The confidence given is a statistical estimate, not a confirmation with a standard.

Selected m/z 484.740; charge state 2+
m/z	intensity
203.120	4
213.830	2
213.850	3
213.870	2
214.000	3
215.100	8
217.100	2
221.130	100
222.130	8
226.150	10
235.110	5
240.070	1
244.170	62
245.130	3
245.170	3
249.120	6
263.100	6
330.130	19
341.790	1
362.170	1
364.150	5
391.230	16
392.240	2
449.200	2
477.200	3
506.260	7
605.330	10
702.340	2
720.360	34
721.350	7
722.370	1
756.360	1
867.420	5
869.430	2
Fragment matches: 244.170 [y2 +PK], 391.230 [y3 +F], 506.260 [y4 +D], 605.330 [y5 +V], 720.360 [y6 +D], 867.420 [y7 +F], 249.120 [b2 +TF], 364.150 [b3 +D], 702.340 [y6-18], 221.130 [a2], 245.130 [int FP], 263.100 [int FD], 330.130 [int DVD], 362.170 [int FDV], 477.200 [int FDVD]
Rank 1: TFDVDFPK
Chance of being right: 99%
Lower-ranked matches: none in contention
Modified residues: none
Molecular formula: C46H65N9O14
Calculated mass: 967.4651 Da
Share of listed intensity explained: 80%
Cleavages seen: 6 of 7
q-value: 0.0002
Organism: Rattus norvegicus
Specificity: one end was not made by the enzyme
Residues whose order the peaks leave open: P7-K8

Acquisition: The biological material was derived from Rattus norvegicus. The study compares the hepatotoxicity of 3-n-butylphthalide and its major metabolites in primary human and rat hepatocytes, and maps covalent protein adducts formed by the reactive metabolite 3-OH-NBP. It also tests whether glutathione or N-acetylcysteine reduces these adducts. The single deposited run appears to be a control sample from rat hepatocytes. Enzyme: trypsin. Instrument: Q Exactive HF-X.